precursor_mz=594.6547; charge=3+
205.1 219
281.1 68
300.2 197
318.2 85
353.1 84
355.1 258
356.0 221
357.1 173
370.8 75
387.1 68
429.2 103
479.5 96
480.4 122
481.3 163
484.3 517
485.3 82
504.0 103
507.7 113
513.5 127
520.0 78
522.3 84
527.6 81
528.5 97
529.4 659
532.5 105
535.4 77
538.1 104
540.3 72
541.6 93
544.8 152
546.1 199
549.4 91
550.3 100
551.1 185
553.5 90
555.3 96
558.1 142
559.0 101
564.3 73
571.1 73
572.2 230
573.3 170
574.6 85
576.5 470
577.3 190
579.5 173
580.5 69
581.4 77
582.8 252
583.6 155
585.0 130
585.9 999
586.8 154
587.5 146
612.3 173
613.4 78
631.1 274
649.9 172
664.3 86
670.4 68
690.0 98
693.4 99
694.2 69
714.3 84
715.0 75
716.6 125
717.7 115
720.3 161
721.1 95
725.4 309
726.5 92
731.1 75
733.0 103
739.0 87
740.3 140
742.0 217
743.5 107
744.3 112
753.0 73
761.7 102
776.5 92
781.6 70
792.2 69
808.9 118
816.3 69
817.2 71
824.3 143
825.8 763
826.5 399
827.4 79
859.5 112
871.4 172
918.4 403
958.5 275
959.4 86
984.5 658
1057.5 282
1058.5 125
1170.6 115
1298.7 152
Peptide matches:
- LLNSNAMDVVLQPSPAL [good]
Modifications: none; Chemical formula: C78H132N20O25S; Precursor mass error: +1.7 ppm; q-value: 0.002; Protein match: Lysosomal alpha-glucosidase (GAA, P10253); Residues: 312-328
Ions assigned: 300.2: y3 +PAL, 387.1: y4 +S, 484.3: y5 +P, 612.3: y6 +Q, 725.4: y7 +L, 744.3: b7, 859.5: b8 +D, 958.5: b9 +V, 1057.5: b10 +V, 529.4: b10++, 1170.6: b11 +L, 585.9: b11++, 1298.7: b12 +Q, 649.9: b12++, 742.0: b14++ +PS, 825.8: b16++ +PA, 781.6: b15-H2O++, 817.2: b16-H2O++, 485.3: y5 M+1, 726.5: y7 M+1, 959.4: b9 M+1, 1058.5: b10 M+1

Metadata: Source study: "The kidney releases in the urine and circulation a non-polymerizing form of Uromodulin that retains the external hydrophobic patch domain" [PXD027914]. Taxonomy: Homo sapiens. Experimental condition: method: Orbitrap Fusion Lumos, chymotrypsin digest, CID. Proteolysis was carried out with chymotrypsin. Fragmentation | CID. Fragment tolerance: 0.5 m/z.